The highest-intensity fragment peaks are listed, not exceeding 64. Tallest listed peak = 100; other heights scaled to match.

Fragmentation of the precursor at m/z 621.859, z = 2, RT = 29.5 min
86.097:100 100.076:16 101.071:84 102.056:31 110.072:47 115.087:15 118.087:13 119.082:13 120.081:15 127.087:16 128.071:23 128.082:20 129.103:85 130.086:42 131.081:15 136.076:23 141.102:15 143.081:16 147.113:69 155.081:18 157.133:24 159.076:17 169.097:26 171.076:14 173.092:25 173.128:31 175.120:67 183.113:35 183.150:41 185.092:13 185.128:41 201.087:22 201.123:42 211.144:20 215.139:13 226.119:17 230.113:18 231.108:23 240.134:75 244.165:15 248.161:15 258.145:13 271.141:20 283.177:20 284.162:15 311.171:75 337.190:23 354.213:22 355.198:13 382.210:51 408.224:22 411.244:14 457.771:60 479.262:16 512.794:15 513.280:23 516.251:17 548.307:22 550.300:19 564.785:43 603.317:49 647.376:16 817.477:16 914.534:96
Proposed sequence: VTQPGLVHHVR
Estimated confidence: 99%
Modified residues: none
Elemental formula: C55H91N19O14
Theoretical neutral mass: 1241.6993 Da
Matched intensity: 39%
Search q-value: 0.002
Protein: Peptidase M16 N-terminal domain-containing protein (ucr-2.3, Q9TZ33)
Taxon: Caenorhabditis elegans
Observed mass: 1241.703 Da
Annotated peaks: 175.120: y1+, 411.244: y3+, 548.307: y4+, 647.376: y5+, 817.477: y7+, 914.534: y8+, 457.771: y8++, 201.123: b2+, 513.280: y9-NH3++, 183.113: b2-H2O+, 311.171: b3-H2O+, 408.224: b4-H2O+, 173.128: a2+, 86.097: immonium L/I, 101.071: immonium Q, 110.072: immonium H

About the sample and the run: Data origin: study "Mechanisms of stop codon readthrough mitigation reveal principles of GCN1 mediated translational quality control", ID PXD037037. Organisms in this study: Caenorhabditis elegans and Homo sapiens. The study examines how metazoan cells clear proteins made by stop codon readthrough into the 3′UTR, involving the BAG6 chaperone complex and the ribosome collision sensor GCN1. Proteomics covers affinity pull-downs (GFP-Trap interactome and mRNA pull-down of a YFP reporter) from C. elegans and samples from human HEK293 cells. Proteins were cut into peptides with trypsin. The spectra come from Q Exactive HF, and fragmentation was by HCD.